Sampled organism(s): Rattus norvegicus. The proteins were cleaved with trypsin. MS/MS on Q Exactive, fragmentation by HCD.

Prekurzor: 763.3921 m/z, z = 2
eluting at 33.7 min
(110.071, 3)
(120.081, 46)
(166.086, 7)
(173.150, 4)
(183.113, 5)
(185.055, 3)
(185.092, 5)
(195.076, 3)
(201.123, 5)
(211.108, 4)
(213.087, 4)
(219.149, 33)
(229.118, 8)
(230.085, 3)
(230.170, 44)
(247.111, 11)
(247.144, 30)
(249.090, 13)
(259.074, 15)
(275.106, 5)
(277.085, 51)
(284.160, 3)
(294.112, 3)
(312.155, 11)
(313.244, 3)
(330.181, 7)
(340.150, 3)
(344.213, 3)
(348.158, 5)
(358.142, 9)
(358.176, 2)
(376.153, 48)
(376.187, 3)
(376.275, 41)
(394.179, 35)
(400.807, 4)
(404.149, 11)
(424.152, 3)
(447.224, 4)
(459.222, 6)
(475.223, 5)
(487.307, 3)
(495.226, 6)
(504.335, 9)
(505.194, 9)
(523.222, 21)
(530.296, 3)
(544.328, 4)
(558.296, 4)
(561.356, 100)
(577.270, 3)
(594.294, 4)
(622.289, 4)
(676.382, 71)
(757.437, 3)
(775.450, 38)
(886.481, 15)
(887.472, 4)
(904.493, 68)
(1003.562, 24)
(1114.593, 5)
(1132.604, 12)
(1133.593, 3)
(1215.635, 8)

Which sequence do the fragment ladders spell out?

The precursor ion (m/z 763.3921, charge 2+) has a neutral mass of 1524.770 Da.

y ladder, starting at 19.018 for water plus a proton, read from the C-terminus:
y1 376.275: +357.257 = K(+229.16)
y2 504.335: +128.060 = Q
y3 561.356: +57.021 = G
y4 676.382: +115.026 = D
y5 775.450: +99.068 = V
y6 904.493: +129.043 = E
y7 1003.562: +99.069 = V
y8 1132.604: +129.042 = E
End of the y ladder to MH+: 393.17 = a gap of unknown composition

b series, N-terminal end first, starting from the mass of a proton (1.007):
b2 247.144: +246.137 = possibly F + V
b3 394.179: +147.035 = M(+15.99)
b4 523.222: +129.043 = E
b5 622.289: +99.067 = V

Combined: <246.137>M(ox)EVEVDGQK(tmt). These steps give only the mass of each gap.

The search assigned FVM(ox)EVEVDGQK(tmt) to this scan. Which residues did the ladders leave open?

The gap of 246.137 is FV, calculated 246.137.
Calculated mass 1524.770 Da; observed 1524.770 Da.

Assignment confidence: high
What each peak is: 120.08 [Imm-F], 201.12 [internal EV-CO], 211.11 [internal EV-H2O], 219.15 [a_2], 229.12 [internal EV], 230.17 [tag ion], 247.11 [internal VM(ox)], 247.14 [b_2], 249.09 [internal M(ox)E-CO], 259.07 [internal M(ox)E-H2O], 277.09 [internal M(ox)E], 330.18 [b_3-CH4SO], 358.14 [internal VM(ox)E-H2O], 376.15 [internal VM(ox)E], 376.28 [y_1], 394.18 [b_3], 459.22 [b_4-CH4SO], 475.22 [internal VM(ox)EV], 487.31 [y_2-NH3], 495.23 [a_4], 504.34 [y_2], 505.19 [internal M(ox)EVE], 523.22 [b_4], 544.33 [y_3-NH3], 558.30 [y_8-NH3^2], 561.36 [y_3], 594.29 [a_5], 622.29 [b_5], 676.38 [y_4], 757.44 [y_5-H2O], 775.45 [y_5], 886.48 [y_6-H2O], 887.47 [y_6-NH3], 904.49 [y_6], 1003.56 [y_7], 1114.59 [y_8-H2O], 1132.60 [y_8], 1215.64 [y_9-CH4SO]